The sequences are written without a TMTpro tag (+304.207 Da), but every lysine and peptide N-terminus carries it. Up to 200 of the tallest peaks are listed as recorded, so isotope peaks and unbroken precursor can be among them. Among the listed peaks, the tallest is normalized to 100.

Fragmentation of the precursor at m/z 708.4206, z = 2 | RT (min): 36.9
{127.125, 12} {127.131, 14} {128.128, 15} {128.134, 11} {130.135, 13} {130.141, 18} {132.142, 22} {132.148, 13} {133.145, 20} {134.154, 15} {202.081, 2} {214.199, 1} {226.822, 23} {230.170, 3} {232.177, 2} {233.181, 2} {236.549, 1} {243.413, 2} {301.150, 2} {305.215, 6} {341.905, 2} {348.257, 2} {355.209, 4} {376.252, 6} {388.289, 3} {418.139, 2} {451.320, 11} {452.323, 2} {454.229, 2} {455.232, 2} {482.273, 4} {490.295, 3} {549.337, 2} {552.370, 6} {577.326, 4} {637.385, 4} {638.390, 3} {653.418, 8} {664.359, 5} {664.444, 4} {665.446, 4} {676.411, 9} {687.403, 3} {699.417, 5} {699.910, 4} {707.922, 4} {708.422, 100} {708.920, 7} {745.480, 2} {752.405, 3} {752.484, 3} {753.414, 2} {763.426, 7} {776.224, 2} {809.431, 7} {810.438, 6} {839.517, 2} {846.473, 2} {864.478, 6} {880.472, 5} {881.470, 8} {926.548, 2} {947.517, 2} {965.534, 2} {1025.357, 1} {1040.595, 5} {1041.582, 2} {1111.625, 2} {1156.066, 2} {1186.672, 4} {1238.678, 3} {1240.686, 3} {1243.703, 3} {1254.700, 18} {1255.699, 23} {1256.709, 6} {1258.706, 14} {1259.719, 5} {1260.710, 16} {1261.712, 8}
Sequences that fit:
1) ANSSVTTK	0.99
Modified residues: only the fixed ones | Elemental formula: C48[13C]14H108N12[15N]4O20 | Share of listed intensity explained: 60% | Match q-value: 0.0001 | Protein: Uncharacterized protein (Bd3505, Q6MHN5)
Annotated peaks:
127.125,tag reporter
127.131,tag reporter
128.128,tag reporter
128.134,tag reporter
130.135,tag reporter
130.141,tag reporter
132.142,tag reporter
132.148,tag reporter
133.145,tag reporter
134.154,tag reporter
305.215,intact tag
348.257,a1
376.252,b1
451.320,y1
452.323,y1 iso1
490.295,b2
549.337,a3
552.370,y2
577.326,b3
653.418,y3
664.359,b4
699.417,precursor-H2O 2+
699.910,precursor-NH3 2+
708.422,precursor 2+
708.920,precursor 2+ iso1
752.484,y4
763.426,b5
839.517,y5
846.473,b6-H2O
864.478,b6
926.548,y6
947.517,b7-H2O
1040.595,y7

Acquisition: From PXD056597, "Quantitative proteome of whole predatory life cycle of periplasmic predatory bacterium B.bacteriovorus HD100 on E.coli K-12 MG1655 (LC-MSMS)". Taxon: Bdellovibrio bacteriovorus HD100. Sample details: strain: HD100 and K-12 MG1655; material: cell pellet; genotype: wild type; medium: Ca/HEPES buffer. The digest was prepared with trypsin. The instrument in this experiment was Orbitrap Fusion Lumos.